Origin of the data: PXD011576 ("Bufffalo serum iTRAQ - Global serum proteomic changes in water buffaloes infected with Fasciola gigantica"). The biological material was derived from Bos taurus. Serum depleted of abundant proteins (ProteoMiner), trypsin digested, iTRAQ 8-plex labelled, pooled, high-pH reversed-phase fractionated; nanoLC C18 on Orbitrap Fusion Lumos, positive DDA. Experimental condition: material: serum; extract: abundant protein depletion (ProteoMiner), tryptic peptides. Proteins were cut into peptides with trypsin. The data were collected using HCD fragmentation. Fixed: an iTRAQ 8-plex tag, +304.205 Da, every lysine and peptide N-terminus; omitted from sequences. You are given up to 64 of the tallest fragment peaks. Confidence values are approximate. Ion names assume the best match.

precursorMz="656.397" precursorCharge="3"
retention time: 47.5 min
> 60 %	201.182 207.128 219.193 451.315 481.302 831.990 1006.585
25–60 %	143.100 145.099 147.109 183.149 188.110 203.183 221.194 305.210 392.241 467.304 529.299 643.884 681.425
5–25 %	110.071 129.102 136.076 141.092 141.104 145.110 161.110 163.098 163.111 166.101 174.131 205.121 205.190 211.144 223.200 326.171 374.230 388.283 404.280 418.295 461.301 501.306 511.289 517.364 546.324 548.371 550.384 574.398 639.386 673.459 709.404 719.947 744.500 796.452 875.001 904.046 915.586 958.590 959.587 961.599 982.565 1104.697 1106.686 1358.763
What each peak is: y1 +K at 451.315, y2 +V at 550.384, y3 +M at 681.425, y4 +D at 796.452, y6 +PL at 1006.585, y7++ +K at 719.947, b1 +S at 392.241, b2 +H at 529.299, b3 +K at 961.599, b3++ at 481.302, b6++ +PLD at 643.884, b7++ +M at 709.404, b2-H2O at 511.289, a2 at 501.306, internal PLD at 326.171, immonium H at 110.071, intact tag at 305.210
Suggested sequence: SHKPLDMVK
How sure: 99%
Elemental formula: C67[13C]21H151N22[15N]3O22S
Matched intensity: 36%
Neutral mass: 1966.169 Da
Order not shown by the fragments: P4-L5